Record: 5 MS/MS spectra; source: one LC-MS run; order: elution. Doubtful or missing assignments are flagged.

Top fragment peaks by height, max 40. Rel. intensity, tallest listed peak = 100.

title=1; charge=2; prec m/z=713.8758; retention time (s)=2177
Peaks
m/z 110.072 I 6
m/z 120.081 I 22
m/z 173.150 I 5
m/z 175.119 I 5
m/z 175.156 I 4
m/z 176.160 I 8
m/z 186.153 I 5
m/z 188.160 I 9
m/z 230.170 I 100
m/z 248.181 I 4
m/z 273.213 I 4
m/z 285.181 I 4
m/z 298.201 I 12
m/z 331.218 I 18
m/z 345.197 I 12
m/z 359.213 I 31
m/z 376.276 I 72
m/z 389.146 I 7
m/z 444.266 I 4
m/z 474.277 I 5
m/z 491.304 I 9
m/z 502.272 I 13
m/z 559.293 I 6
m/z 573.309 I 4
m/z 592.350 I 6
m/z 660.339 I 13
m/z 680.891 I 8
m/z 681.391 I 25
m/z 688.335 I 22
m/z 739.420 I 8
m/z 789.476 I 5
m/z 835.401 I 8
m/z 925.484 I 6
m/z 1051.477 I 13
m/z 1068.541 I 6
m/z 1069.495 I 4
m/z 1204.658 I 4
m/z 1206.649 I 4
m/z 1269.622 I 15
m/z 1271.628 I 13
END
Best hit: [+229.1629]-EE[+14.0157]GEFTDK[+229.1629] 0.90
PTMs: a TMT 6/10/11-plex tag on the N-terminus, methylation on E2 and a TMT 6/10/11-plex tag on K8
Mass error: -1.6 ppm
Explained intensity: 68%
Bonds covered: 7 of 7
Order not fixed by the main ion series: none
Ion assignments: 120.081 [imm F]; 230.170 [cleaved tag]; 331.218 [a1]; 359.213 [b1]; 376.276 [y1]; 474.277 [a2]; 491.304 [y2]; 502.272 [b2]; 559.293 [b3]; 592.350 [y3]; 660.339 [a4]; 688.335 [b4]; 739.420 [y4]; 835.401 [b5]; 925.484 [y6]; 1051.477 [b7]; 1068.541 [y7]

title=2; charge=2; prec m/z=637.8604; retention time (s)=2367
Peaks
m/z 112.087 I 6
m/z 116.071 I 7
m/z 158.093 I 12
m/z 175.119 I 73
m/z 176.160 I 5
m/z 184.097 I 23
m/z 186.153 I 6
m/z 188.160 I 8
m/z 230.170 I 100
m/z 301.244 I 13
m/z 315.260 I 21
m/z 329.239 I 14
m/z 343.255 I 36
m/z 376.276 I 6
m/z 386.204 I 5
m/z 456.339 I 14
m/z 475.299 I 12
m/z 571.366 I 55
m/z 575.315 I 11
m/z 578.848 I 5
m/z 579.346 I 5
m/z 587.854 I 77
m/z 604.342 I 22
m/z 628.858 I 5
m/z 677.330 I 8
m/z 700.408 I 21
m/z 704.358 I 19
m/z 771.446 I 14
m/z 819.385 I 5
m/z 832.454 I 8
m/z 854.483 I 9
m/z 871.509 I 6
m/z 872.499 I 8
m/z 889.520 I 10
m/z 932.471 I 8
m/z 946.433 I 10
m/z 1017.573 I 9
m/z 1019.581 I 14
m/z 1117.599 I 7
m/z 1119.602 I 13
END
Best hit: [+229.1629]-LLDEATK[+100.0160]R 0.90
PTMs: a TMT 6/10/11-plex tag on the N-terminus and succinylation on K7
Mass error: -1.4 ppm
Explained intensity: 59%
Bonds covered: 7 of 7
Order not fixed by the main ion series: none
Ion assignments: 112.087 [imm R-NH3]; 158.093 [y1-NH3]; 175.119 [y1]; 230.170 [cleaved tag]; 315.260 [a1]; 343.255 [b1]; 386.204 [y2-NH3]; 456.339 [b2]; 571.366 [b3]; 575.315 [y4]; 628.858 [precursor-H2O++]; 700.408 [b4]; 704.358 [y5]; 771.446 [b5]; 819.385 [y6]; 854.483 [b6-H2O]; 872.499 [b6]; 932.471 [y7]

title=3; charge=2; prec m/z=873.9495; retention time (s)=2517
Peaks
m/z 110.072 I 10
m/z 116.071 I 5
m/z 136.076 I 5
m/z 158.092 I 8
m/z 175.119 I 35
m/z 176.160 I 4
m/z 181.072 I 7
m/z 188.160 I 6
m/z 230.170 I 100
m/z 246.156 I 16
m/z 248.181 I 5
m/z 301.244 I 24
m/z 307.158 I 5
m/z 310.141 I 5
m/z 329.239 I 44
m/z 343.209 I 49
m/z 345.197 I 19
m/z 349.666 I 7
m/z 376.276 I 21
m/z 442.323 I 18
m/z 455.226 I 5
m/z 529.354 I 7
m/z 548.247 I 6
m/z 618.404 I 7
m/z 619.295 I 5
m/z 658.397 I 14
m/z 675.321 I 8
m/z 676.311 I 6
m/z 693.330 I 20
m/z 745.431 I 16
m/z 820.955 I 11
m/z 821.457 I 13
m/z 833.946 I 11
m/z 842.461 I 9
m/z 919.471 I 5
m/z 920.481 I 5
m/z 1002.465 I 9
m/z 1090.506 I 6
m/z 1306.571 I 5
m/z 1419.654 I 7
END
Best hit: [+229.1629]-VISESPPDQW[+3.9949]EAR 0.85
PTMs: a TMT 6/10/11-plex tag on the N-terminus and oxidation to kynurenine on W10
Mass error: +3.3 ppm
Explained intensity: 59%
Bonds covered: 8 of 12
Order not fixed by the main ion series: P6-D8, Q9-E11
Ion assignments: 158.092 [y1-NH3]; 175.119 [y1]; 230.170 [cleaved tag]; 246.156 [y2]; 301.244 [a1]; 310.141 [internal-PPD]; 329.239 [b1]; 442.323 [b2]; 529.354 [b3]; 548.247 [y4-NH3]; 658.397 [b4]; 675.321 [y5-H2O]; 676.311 [y5-NH3]; 693.330 [y5]; 745.431 [b5]; 1002.465 [y8]

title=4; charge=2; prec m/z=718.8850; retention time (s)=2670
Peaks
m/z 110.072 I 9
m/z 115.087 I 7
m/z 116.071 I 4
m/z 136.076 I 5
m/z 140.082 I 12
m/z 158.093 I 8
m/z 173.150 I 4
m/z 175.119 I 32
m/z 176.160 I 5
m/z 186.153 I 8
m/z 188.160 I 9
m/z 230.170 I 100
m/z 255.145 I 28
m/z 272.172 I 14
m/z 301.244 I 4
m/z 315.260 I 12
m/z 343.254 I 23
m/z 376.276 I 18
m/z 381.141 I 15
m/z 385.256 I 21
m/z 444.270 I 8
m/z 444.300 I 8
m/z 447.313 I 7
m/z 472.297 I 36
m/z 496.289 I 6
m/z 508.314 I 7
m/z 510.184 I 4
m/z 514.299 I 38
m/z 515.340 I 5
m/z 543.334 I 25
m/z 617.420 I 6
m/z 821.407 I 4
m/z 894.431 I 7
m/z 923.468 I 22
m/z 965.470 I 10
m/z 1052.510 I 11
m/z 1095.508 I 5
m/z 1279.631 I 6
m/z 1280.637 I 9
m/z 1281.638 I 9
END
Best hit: [+229.1629]-LEAPD[-18.0106]ADELPR 0.50; else [+229.1629]-LEAPDAD[-18.0106]ELPR 0.40
Ion assignments for the first candidate: 158.093 [y1-NH3]; 175.119 [y1]; 230.170 [cleaved tag]; 255.145 [y2-NH3]; 272.172 [y2]; 315.260 [a1]; 343.254 [b1]; 381.141 [internal-PD[-18.0106]AD]; 385.256 [y3]; 444.300 [a2]; 472.297 [b2]; 496.289 [y4-H2O]; 510.184 [internal-PD[-18.0106]ADE]; 514.299 [y4]; 515.340 [a3]; 543.334 [b3]; 894.431 [y8]; 923.468 [b7]; 965.470 [y9]; 1052.510 [b8]

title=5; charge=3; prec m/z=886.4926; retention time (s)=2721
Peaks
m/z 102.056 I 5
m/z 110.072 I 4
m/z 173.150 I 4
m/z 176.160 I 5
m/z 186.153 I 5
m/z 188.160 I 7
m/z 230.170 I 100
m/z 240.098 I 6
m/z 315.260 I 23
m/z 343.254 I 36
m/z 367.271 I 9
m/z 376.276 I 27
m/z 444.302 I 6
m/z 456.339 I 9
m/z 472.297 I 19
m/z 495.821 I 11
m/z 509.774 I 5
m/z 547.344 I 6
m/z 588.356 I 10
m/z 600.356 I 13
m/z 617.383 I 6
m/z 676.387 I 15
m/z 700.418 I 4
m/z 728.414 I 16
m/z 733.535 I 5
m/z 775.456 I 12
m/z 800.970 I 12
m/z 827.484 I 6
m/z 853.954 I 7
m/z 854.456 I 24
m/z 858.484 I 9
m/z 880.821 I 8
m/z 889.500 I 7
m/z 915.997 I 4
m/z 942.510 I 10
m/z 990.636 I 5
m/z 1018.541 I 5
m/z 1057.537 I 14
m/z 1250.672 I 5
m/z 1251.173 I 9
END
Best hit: [+229.1629]-LEQQVDDLEGS[-18.0106]LEQEK[+229.1629]K[+229.1629] 0.50; else [+229.1629]-LEQQVDDLE[-18.0106]GSLEQEK[+229.1629]K[+229.1629] 0.20; else [+229.1629]-LEQQVDDLEGSLE[-18.0106]QEK[+229.1629]K[+229.1629] 0.15
Ion assignments for the first candidate: 102.056 [imm E]; 230.170 [cleaved tag]; 315.260 [a1]; 343.254 [b1]; 367.271 [y2++]; 376.276 [y1]; 444.302 [a2]; 472.297 [b2]; 495.821 [y4++]; 600.356 [b3]; 700.418 [a4]; 728.414 [b4]; 733.535 [y2]; 800.970 [y10++]; 827.484 [b5]; 858.484 [y11++]; 880.821 [precursor-NH3+++]; 915.997 [y12++]; 942.510 [b6]; 990.636 [y4]; 1057.537 [b7]

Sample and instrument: The origin of the sample is Mus musculus. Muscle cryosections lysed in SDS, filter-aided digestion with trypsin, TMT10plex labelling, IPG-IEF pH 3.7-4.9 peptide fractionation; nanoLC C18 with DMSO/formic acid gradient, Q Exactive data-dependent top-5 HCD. Conditions of this sample: strain: C57BL/6 background; material: tibialis anterior muscle; health: mixed: healthy and Duchenne muscular dystrophy models; time: 16 weeks of age; multiplexed genotypes: wild type, mdx, mdx52 (3 mice each); fraction: IEF fraction 25. Protease: trypsin. Recorded with HCD fragmentation (instrument: Q Exactive).